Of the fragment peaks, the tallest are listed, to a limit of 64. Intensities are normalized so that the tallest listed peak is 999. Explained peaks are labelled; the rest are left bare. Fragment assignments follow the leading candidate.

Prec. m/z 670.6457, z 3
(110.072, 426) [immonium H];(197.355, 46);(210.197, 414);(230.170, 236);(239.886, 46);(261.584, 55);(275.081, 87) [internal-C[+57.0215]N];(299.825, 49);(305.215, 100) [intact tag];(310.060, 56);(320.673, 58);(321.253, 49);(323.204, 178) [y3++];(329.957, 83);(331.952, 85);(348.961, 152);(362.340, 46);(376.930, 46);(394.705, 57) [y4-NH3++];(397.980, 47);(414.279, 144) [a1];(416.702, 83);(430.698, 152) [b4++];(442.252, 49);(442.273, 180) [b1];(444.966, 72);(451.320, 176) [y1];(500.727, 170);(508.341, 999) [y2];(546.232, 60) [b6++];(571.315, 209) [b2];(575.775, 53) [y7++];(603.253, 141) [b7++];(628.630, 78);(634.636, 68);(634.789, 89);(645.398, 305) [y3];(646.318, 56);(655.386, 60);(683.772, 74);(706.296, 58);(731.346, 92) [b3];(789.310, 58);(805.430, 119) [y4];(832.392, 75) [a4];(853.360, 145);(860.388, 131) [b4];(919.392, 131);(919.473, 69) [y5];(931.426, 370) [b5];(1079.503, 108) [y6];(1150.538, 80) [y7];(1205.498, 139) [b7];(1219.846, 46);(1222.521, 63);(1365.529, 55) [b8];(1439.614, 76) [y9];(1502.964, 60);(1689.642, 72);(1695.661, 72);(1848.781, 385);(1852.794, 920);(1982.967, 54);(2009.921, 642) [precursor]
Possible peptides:
- [+304.2071]-HEC[+57.0215]EAC[+57.0215]NC[+57.0215]HGK[+304.2071] 0.99
Mods: a TMTpro tag on the N-terminus, carbamidomethylation on C3, carbamidomethylation on C6, carbamidomethylation on C8 and a TMTpro tag on K11; Elemental formula: C68[13C]14H130N22[15N]4O26S3; Mass error: -0.5 ppm; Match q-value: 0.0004; Protein: Laminin subunit alpha-2-like (LOC103060428, A0A9F2WHX4); Location: 126-136; Taxon: Python bivittatus; Observed mass: 2008.915 Da; Stretches of unproven order: none

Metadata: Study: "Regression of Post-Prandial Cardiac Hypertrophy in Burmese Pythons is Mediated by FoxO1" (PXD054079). The sample originates from Python bivittatus. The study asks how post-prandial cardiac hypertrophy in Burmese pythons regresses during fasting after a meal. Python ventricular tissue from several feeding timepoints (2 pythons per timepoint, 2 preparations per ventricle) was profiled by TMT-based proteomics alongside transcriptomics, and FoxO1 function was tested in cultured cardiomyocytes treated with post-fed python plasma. Conditions of this sample: material: heart ventricle tissue; mixed: pooled feeding timepoints (TMT multiplex). Proteins were proteolysed with trypsin. Mass spectrometer used: Q Exactive HF-X. Fragments with a clear isotope pattern were recalculated as singly charged ions.